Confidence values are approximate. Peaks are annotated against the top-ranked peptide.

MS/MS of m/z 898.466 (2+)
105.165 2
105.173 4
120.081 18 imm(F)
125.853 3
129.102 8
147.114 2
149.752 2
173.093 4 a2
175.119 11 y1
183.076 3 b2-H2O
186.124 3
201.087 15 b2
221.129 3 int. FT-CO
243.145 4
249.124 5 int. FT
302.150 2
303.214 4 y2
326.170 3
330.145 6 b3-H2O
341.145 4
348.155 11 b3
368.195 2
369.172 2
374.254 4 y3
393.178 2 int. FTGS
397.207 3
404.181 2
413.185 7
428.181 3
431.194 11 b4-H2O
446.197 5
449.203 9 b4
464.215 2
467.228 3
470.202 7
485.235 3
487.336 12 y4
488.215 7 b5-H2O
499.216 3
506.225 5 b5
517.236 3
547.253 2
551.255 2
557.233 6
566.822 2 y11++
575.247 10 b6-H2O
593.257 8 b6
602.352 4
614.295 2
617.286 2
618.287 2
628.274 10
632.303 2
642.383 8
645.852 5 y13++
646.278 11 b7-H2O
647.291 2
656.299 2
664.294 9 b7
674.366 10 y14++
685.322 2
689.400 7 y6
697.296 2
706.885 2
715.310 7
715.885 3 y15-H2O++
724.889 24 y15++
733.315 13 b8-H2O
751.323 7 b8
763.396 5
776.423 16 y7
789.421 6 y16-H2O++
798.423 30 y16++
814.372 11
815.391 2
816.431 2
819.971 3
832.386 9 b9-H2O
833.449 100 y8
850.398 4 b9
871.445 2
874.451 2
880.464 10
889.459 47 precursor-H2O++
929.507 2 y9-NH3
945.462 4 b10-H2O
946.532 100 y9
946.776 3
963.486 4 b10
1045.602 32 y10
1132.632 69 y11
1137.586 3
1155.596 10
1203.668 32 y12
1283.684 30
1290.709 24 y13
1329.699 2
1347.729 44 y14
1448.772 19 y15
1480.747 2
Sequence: EAFTGSASVIGSSDLAKR
Confidence: 0.99
Alternative assignments: n/a
Mods: none; Calculated mass: 1794.9112 Da; Matched intensity: 77%; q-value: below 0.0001; From protein: TonB-dependent receptor plug (Celly_0671, F0RBA3); Position in protein: 117-134; Observed mass: 1794.917 Da

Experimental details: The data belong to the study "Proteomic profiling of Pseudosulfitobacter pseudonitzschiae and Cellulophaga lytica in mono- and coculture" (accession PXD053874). Species in the dataset: Cellulophaga lytica and Pseudosulfitobacter pseudonitzschiae. Experimental condition: material: cells from agar colonies; medium: RMAR agar (1.2% agar). Enzymatic digestion was performed using trypsin. Spectra were recorded on Orbitrap Exploris 480 using HCD fragmentation.